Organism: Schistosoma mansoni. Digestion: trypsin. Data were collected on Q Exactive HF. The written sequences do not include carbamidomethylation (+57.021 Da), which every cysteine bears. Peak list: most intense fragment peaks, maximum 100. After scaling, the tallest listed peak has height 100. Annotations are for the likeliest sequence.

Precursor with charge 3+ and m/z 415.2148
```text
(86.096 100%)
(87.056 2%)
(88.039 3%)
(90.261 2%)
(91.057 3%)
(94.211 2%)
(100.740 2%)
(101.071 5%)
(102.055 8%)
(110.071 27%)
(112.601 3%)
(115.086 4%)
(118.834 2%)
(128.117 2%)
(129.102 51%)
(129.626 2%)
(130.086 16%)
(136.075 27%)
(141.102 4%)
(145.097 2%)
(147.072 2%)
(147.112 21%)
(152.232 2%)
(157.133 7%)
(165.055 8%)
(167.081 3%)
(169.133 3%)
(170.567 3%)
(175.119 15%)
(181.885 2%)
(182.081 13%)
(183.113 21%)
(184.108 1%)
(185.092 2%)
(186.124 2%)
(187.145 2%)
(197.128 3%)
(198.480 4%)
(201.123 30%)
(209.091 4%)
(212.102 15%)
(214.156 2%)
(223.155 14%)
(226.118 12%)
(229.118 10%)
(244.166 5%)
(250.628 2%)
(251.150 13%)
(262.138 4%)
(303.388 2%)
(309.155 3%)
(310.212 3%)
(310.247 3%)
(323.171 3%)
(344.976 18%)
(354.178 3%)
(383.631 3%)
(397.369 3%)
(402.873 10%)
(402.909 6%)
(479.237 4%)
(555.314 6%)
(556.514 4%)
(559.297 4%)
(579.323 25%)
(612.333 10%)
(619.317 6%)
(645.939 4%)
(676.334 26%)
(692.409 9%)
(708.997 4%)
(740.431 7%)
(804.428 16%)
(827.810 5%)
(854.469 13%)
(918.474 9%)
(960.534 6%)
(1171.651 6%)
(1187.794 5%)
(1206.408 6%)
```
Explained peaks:
147.11,y1 +K
262.14,y2 +D
619.32,y5 +PM(ox)I
676.33,y6 +G
804.43,y7 +K
918.47,y8 +N
229.12,b2 +LD
129.10,y1-H2O
130.09,y1-NH3
555.31,y5-CH4SO
612.33,y6-CH4SO
740.43,y7-CH4SO
854.47,y8-CH4SO
201.12,a2
86.10,L/I immonium
87.06,N immonium
88.04,D immonium
Best candidate: LDPNKGPM(ox)IDK - 99%
Precursor mass error: -4.2 ppm | Share of listed intensity explained: 45% | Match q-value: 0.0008 | Protein: RGS domain-containing protein (G4LX25) | Species: Schistosoma mansoni